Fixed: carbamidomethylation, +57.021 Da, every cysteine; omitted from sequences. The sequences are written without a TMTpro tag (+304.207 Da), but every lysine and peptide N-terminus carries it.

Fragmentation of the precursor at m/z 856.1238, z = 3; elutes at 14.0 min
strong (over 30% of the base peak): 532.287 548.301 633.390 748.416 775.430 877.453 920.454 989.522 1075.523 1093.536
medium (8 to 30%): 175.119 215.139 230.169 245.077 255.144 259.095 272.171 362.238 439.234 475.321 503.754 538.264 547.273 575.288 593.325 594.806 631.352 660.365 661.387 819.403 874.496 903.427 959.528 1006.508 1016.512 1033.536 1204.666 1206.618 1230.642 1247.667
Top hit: GLGTDEESILTLLTSR(cit)SNAQR
Posterior probability: 0.90
Mods: citrullination on R16 | Cleavages seen: 14 of 20 | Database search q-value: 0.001 | Protein: Annexin A5 (ANXA5, P08758) | Stretches of unproven order: G3-T4, T11-L12, S15-R16, S17-Q20
What each peak is: 175.119 [y1], 215.139 [int. LT], 245.077 [int. DE], 259.095 [int. EE], 362.238 [b1], 475.321 [b2], 575.288 [y5], 633.390 [b4], 748.416 [b5], 819.403 [y7], 877.453 [b6], 903.427 [y8-17], 920.454 [y8], 1006.508 [b7], 1016.512 [y9-17], 1033.536 [y9], 1075.523 [b8-18], 1093.536 [b8], 1206.618 [b9], 1230.642 [y11-17], 1247.667 [y11]

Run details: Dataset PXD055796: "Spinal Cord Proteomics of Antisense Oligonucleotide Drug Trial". Origin (species): Homo sapiens. Conditions of this sample: run type: fraction series; material: spinal cord tissue; extract: high-pH reversed-phase peptide fraction; fraction: 87. Proteins were proteolysed with trypsin. Acquired on Orbitrap Astral with HCD.